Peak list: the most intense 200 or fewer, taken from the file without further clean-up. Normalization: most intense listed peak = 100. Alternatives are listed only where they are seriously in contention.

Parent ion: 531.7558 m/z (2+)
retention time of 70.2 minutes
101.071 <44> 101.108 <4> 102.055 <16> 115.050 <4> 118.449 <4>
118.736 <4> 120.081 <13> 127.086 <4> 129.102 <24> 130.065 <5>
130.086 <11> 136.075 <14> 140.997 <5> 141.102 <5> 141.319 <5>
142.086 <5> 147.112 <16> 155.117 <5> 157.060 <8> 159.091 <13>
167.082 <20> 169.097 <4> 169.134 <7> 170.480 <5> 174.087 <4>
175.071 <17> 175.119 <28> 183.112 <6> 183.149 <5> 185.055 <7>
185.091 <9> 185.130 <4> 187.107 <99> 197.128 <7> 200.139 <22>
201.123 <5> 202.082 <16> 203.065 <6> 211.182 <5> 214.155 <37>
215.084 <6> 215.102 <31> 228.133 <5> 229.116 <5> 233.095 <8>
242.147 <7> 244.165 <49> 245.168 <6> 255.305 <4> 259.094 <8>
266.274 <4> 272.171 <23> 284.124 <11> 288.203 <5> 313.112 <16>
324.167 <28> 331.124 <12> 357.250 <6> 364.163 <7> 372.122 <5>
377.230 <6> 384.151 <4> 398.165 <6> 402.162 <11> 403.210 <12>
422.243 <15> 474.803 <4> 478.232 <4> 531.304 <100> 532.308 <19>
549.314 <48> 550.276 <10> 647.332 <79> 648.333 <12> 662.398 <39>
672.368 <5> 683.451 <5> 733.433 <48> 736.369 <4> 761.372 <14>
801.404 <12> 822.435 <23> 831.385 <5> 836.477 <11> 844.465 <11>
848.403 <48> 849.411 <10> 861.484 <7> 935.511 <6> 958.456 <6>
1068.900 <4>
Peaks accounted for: y1 = 175.119, y2 = 272.171, y3 = 403.210, y4 = 550.276, y5 = 647.332, y5²⁺ = 324.167, y6 = 761.372, y7 = 848.403, b2 = 215.102, y7-NH3 = 831.385, b3-H2O = 284.124, b4-H2O = 398.165, a2 = 187.107, imm. F = 120.081, y5 13C = 648.333, y7 13C = 849.411
Candidates:
1. DVSNPFMPR [99%]
Modified residues: none | Molecular formula: C46H71N13O14S | Mass error: +0.6 ppm | Intensity explained: 32% | Residues whose order the peaks leave open: D1-V2
Probably mixed in: DSQAIFNIR [z=2] - b2 = 203.065, y2 = 288.203, b3 = 331.124, b4 = 402.162, y4 = 549.314, y5 = 662.398, y6 = 733.433, y7 = 861.484

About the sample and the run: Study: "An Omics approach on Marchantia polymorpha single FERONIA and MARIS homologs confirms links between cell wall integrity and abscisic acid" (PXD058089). Sample from Marchantia polymorpha. Recorded for this sample: run type: fraction series; material: thallus with rhizoids; pooled conditions: Tak-1, Tak-2, Mpfer-1, Mpmri-1; extract: strong cation exchange fractionation; fraction: SCX fraction 6. Proteolysis was carried out with trypsin. Instrument = Q Exactive Plus; fragmentation = HCD.